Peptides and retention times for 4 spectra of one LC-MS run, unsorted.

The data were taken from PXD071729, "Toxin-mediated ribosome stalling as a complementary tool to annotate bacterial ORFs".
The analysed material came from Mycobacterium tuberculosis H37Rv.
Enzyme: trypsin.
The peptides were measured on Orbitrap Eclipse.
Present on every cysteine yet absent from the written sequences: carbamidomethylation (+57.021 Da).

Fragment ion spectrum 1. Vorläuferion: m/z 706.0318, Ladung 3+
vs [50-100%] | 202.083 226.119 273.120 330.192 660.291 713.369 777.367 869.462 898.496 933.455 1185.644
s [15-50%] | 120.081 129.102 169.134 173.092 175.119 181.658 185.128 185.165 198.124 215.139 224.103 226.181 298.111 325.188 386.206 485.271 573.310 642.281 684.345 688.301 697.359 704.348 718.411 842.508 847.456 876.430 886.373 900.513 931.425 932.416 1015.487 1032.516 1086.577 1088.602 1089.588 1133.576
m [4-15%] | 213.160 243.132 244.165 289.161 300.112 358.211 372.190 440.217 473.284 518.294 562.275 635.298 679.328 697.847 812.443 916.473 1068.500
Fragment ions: 175.119 = y1, 289.161 = y2, 573.310 = y5, 777.367 = y7, 876.430 = y8, 933.455 = y9, 1032.516 = y10, 1133.576 = y11, 202.083 = b2, 273.120 = b3, 386.206 = b4, 485.271 = b5, 713.369 = y7-CH4SO, 869.462 = y9-CH4SO, 1015.487 = y10-NH3, 358.211 = a4
Proposed peptide: SNAIVIAADGATVGVGM(ox)GQVNR
Estimated confidence: 99%
RT (min): 115.2

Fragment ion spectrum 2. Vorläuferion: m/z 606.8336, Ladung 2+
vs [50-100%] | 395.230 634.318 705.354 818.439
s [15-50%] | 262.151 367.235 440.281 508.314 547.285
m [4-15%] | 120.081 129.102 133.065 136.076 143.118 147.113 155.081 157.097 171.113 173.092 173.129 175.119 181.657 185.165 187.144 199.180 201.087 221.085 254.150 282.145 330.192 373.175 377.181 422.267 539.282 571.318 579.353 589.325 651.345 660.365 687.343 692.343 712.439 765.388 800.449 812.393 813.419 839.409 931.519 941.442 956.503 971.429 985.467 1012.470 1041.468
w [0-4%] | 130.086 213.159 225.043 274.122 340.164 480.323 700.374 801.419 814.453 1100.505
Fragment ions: 175.119 = y1, 262.151 = y2, 377.181 = y3, 547.285 = y5, 634.318 = y6, 705.354 = y7, 818.439 = y8, 931.519 = y9, 282.145 = b3, 395.230 = b4, 508.314 = b5, 579.353 = b6, 687.343 = y7-H2O, 801.419 = y8-NH3, 254.150 = a3, 367.235 = a4, 480.323 = a5, 143.118 = internal VA-CO, 171.113 = internal VA, 373.175 = internal SGLD
Proposed peptide: (pyro)-QVAILASGLDSR
Estimated confidence: 99%
RT (min): 104.7

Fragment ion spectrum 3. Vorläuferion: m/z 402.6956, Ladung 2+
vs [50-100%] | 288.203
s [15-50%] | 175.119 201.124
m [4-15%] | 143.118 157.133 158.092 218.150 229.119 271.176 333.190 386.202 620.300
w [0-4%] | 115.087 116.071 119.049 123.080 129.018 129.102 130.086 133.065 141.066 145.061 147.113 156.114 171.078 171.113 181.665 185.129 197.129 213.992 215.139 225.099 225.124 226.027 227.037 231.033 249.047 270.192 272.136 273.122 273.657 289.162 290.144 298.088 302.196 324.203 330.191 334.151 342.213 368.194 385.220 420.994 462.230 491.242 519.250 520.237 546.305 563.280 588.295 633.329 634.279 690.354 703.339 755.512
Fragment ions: 175.119 = y1, 290.144 = y2, 520.237 = y4, 634.279 = y5, 171.113 = b2, 386.202 = b4, 158.092 = y1-NH3, 272.136 = y2-H2O, 273.122 = y2-NH3, 368.194 = b4-H2O, 143.118 = a2
Proposed peptide: GLNTEDR
Estimated confidence: 95%
RT (min): 76.9

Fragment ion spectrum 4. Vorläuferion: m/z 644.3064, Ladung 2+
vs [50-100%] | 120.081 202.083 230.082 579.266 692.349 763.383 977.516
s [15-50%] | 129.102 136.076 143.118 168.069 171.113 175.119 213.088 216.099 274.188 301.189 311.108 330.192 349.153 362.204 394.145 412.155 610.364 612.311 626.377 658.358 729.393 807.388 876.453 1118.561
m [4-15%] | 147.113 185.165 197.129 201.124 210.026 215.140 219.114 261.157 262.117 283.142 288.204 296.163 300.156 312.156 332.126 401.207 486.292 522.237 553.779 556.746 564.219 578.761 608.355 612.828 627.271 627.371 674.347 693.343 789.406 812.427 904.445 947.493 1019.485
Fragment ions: 147.113 = y1, 261.157 = y3, 362.204 = y4, 522.237 = y5, 579.266 = y6, 692.349 = y7, 763.383 = y8, 876.453 = y9, 977.516 = y10, 311.108 = b2, 412.155 = b3, 129.102 = y1-H2O, 553.779 = y11-H2O^2, 394.145 = b3-H2O, 612.311 = precursor-CH4SO^2, 216.099 = internal TGG, 136.076 = immonium Y
Proposed peptide: YM(ox)TIAIGCTGGK
Estimated confidence: 99%
RT (min): 106.7